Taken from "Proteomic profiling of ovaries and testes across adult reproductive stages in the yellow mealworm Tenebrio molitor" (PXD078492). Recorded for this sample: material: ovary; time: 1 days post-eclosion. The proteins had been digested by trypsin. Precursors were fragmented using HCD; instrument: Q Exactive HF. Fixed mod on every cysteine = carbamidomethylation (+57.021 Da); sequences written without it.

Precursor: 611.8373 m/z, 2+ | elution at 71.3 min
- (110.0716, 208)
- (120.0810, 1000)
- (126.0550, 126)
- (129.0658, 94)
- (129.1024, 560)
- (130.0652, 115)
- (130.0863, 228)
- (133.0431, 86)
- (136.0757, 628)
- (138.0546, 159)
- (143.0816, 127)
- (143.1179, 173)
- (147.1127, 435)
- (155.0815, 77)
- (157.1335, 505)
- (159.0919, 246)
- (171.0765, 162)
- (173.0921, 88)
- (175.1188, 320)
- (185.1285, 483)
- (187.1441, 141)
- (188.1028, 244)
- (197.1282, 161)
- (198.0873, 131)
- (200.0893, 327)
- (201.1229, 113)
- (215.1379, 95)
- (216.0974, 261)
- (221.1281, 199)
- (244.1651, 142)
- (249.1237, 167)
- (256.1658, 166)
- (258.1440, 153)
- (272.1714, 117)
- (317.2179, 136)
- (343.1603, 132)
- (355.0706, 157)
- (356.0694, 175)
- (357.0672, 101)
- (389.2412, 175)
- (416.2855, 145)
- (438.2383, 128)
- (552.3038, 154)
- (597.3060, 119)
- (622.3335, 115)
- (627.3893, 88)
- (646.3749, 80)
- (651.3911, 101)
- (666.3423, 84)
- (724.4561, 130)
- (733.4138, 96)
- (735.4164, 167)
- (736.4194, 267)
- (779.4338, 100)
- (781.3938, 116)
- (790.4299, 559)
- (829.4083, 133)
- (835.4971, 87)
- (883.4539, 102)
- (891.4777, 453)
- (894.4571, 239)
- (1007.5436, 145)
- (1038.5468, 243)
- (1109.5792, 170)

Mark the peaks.
120.0810 → Imm-F
129.1024 → y1-H2O
790.4299 → y8
157.1335 → a2
185.1285 → b2
891.4777 → y9
147.1127 → y1
1038.5468 → y10
130.0863 → y1-NH3
1109.5792 → y11
416.2855 → y4
317.2179 → y3
733.4138 → y7
646.3749 → y6

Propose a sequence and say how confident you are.
1) IAFTGSTEVGLK [firm, 99%]
Probably co-isolated: NTLDNLYLEK, 2+, precursor 611.82. Ions: b2 216.0974, y3 389.2412, y4 552.3038, y6 779.4338, y7 894.4571, y8 1007.5436